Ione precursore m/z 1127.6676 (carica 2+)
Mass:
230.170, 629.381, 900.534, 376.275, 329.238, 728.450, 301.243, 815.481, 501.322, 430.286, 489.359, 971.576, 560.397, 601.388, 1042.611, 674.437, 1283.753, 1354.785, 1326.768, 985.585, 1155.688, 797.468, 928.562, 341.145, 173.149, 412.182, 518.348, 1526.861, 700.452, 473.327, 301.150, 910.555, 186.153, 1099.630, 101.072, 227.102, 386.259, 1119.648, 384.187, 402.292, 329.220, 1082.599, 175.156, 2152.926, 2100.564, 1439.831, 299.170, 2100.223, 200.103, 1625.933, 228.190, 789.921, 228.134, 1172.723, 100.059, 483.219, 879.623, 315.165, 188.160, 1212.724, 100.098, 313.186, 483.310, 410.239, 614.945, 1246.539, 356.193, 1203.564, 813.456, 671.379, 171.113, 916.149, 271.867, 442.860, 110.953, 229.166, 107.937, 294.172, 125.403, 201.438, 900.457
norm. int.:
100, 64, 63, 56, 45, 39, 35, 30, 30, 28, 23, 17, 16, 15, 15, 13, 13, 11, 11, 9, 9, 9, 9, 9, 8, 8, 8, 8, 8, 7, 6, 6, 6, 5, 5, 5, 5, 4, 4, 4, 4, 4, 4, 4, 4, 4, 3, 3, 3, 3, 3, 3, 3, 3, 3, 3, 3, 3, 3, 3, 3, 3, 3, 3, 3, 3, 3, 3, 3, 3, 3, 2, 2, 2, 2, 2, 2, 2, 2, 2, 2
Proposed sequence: (+229.16)-VTAQVSLGGLQAPENALK(+229.16) (99%)
Mods: a TMT 6/10/11-plex tag on the N-terminus and a TMT 6/10/11-plex tag on K18 | Chemical formula: C94[13C]8H174N24[15N]2O30 | Precursor error: +4.8 ppm | Matched intensity: 87% | Cleavages seen: 16 of 17 | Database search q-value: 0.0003 | Observed mass: 2253.321 Da
Matched peaks: whole tag 230.170, b4 629.381, y6 900.534, y1 376.275, b1 329.238, b5 728.450, a1 301.243, b6 815.481, b3 501.322, b2 430.286, y2 489.359, y7 971.576, y3 560.397, a4 601.388, b9 1042.611, y4 674.437, b11 1283.753, b12 1354.785, y11 1326.768, b8 985.585, b10 1155.688, b6-H2O 797.468, b7 928.562, int. PEN 341.145, int. APEN 412.182, y13 1526.861, a5 700.452, a3 473.327, int. TAQ 301.150, b7-H2O 910.555, y8 1099.630, imm(Q) 101.072, int. PE 227.102, a2 402.292, y8-NH3 1082.599, y12 1439.831, int. AQV 299.170, int. AQ 200.103, y14 1625.933, int. QV 228.134, int. QVS 315.165, y9 1212.724, int. LQA 313.186, b3-H2O 483.310, int. LQAP 410.239, int. GGLQ 356.193, int. LG 171.113

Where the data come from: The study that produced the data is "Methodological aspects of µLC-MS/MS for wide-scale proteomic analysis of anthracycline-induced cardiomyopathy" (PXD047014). The sample was obtained from Oryctolagus cuniculus. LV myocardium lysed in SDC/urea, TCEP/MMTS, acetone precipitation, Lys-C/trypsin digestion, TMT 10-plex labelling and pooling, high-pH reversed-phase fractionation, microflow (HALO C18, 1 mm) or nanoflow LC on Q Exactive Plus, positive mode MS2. Recorded for this sample: strain: New Zealand White; material: left ventricular myocardium; tmt channels: daunorubicin-treated and saline control, 3 animals each. Proteins were digested with trypsin. Fragmented using HCD.